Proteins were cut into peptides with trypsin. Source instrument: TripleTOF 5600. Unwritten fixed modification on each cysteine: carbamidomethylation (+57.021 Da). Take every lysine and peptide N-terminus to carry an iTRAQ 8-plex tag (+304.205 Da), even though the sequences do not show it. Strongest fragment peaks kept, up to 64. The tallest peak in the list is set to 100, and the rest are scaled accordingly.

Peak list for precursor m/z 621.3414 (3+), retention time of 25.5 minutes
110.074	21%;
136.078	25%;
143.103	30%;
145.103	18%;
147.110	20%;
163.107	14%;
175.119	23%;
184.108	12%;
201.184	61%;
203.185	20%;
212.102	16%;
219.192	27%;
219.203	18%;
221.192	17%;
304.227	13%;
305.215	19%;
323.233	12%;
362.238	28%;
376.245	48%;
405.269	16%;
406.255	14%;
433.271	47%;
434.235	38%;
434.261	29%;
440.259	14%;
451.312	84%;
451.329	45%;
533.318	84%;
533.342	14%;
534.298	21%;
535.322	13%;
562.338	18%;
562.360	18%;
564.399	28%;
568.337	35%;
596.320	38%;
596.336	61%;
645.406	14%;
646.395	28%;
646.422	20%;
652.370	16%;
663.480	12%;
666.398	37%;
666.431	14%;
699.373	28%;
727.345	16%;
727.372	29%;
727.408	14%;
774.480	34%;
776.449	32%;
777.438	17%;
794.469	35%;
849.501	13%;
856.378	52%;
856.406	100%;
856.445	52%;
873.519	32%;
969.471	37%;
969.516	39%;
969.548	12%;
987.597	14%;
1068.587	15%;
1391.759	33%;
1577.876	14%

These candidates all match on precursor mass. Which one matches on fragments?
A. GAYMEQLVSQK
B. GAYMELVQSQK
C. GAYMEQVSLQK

B
The b and y ions that match come to 8 for A, 11 for B and 7 for C.

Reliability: 0.99
Assigned peaks:
451.312 → y1
666.398 → y3
794.469 → y4
568.337 → y7^2
362.238 → b1
433.271 → b2
596.336 → b3
727.372 → b4
856.406 → b5
969.516 → b6
1068.587 → b7
562.360 → y2-17
776.449 → y4-18
777.438 → y4-17
405.269 → a2
136.078 → immonium Y
305.215 → tag ion